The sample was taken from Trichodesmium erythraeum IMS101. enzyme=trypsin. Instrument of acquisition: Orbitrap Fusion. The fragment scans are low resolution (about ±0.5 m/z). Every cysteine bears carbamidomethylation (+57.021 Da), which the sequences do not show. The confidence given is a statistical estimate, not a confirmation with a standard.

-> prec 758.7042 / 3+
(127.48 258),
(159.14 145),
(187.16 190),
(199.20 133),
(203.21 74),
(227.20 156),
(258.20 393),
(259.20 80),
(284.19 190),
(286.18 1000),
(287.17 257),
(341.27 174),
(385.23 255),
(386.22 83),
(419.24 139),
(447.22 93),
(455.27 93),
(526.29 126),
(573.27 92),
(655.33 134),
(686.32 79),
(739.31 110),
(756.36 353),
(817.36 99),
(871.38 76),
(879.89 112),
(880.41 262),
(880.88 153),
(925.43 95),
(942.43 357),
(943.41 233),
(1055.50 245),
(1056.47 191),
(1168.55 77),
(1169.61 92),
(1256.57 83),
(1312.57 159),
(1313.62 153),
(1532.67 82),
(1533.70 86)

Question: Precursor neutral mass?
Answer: 2273.091 Da, where the mass equals 3 times (m/z − 1.00728).

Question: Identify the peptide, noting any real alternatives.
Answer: VWVMPEGYGSLLWTEANHGK
Match confidence: almost certain

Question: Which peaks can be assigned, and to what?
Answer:
| m/z | ion |
|---|---|
| 159.14 | imm W |
| 187.16 | y2-NH3+ |
| 258.20 | a2+ |
| 286.18 | b2+ |
| 341.27 | y3+ |
| 385.23 | b3+ |
| 386.22 | b3+ 13C |
| 419.24 | y11+++ |
| 455.27 | y4+ |
| 526.29 | y5+ |
| 655.33 | y6+ |
| 739.31 | y7-NH3+ |
| 756.36 | y7+ |
| 880.41 | y16++ |
| 925.43 | y8-NH3+ |
| 942.43 | y8+ |
| 943.41 | y8+ 13C |
| 1055.50 | y9+ |
| 1056.47 | y9+ 13C |
| 1168.55 | y10+ |
| 1312.57 | y12+ |
| 1313.62 | y12+ 13C |
| 1532.67 | y14+ |
| 1533.70 | y14+ 13C |

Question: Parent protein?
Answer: Uncharacterized protein (Tery_4593, Q10W05), residues 176 to 195.

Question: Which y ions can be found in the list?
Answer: y3, y4, y5, y6, y7, y8, y9, y10, y11, y12, y14 and y16.

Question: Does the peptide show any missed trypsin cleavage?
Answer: Count: 0.